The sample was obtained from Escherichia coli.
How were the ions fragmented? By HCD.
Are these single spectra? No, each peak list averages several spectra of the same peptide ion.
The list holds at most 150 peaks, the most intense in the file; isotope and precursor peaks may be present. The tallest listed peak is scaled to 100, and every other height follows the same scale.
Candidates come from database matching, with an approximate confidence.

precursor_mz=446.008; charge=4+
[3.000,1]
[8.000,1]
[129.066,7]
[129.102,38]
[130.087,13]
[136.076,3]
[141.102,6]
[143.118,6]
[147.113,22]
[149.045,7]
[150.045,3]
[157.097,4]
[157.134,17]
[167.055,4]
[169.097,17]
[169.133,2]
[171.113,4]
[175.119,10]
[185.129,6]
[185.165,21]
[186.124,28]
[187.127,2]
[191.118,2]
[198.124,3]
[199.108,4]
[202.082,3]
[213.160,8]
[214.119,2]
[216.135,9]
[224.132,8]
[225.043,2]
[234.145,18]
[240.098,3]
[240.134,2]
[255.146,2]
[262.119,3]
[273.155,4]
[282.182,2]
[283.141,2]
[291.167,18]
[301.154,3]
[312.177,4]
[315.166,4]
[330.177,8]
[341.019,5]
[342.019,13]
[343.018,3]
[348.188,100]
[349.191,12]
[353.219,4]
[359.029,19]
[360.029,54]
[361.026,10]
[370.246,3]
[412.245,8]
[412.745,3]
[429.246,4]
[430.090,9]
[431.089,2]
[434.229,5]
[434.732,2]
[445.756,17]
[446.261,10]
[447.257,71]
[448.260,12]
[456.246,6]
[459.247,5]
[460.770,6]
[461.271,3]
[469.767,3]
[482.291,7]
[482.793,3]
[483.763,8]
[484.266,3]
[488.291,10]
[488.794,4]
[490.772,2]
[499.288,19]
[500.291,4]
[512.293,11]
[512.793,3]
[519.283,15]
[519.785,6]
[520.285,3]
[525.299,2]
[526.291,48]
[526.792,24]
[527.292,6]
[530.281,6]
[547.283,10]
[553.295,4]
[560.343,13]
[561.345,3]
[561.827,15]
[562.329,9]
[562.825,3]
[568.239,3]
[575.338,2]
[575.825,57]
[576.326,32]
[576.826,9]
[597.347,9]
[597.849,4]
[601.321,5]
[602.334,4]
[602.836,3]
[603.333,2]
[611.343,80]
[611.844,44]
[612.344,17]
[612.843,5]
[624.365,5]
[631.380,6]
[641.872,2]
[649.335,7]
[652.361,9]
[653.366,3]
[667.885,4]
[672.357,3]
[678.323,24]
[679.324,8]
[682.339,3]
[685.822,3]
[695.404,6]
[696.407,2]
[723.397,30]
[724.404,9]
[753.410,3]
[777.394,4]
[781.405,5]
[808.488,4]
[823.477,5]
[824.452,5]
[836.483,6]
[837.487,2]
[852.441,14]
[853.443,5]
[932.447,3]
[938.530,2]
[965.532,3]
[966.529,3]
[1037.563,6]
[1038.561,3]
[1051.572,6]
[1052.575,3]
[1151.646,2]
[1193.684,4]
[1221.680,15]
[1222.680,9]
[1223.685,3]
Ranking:
  [Carbamidomethyl]-ALKEPARPMVAIVGGSK	0.85
  ALK[Carbamidomethyl]EPARPMVAIVGGSK	0.10
Positional isomers that this scan does not fully resolve.
Modifications: carbamidomethylation on the N-terminus
Backbone bonds with an ion: 13 of 16
Taxon: Escherichia coli
Order taken from the database: L2-K3, P5-R7
Fragment annotation, assuming the first:
147.113 y(1)
234.145 y(2)
291.167 y(3)
348.188 y(4)
224.132 y(5) 2+
560.343 y(6)
631.380 y(7)
641.872 y(13) 2+
129.066 b(1)
370.246 b(3)
499.288 b(4)
823.477 b(7)
412.245 b(7) 2+
460.770 b(8) 2+
1051.572 b(9)
526.291 b(9) 2+
575.825 b(10) 2+
1221.680 b(11)
611.343 b(11) 2+
667.885 b(12) 2+
129.102 y(1)-H2O
130.087 y(1)-NH3
216.135 y(2)-H2O
273.155 y(3)-H2O
330.177 y(4)-H2O
429.246 y(5)-H2O
353.219 b(3)-NH3
602.334 b(11)-H2O 2+
1193.684 a(11)
141.102 internal PA-CO
143.118 internal VA-CO
157.097 internal VG
157.134 internal AI-CO
169.097 internal PA
171.113 internal VA
185.129 internal AI
185.165 internal IV-CO
202.082 internal GGS
213.160 internal IV
214.119 internal VGG
301.154 internal VGGS
456.246 internal ARPM
484.266 internal RPMV
512.293 internal PMVAI
553.295 internal PARPM
652.361 internal PARPMV
349.191 y(4) 13C
412.745 b(7) 2+ 13C
461.271 b(8) 2+ 13C
500.291 b(4) 13C
526.792 b(9) 2+ 13C
527.292 b(9) 2+ 13C2
561.345 y(6) 13C
576.326 b(10) 2+ 13C
576.826 b(10) 2+ 13C2
602.836 b(11)-H2O 2+ 13C
603.333 b(11)-H2O 2+ 13C2
611.844 b(11) 2+ 13C
612.344 b(11) 2+ 13C2
612.843 b(11) 2+ 13C3
653.366 internal PARPMV 13C
1052.575 b(9) 13C
1222.680 b(11) 13C
1223.685 b(11) 13C2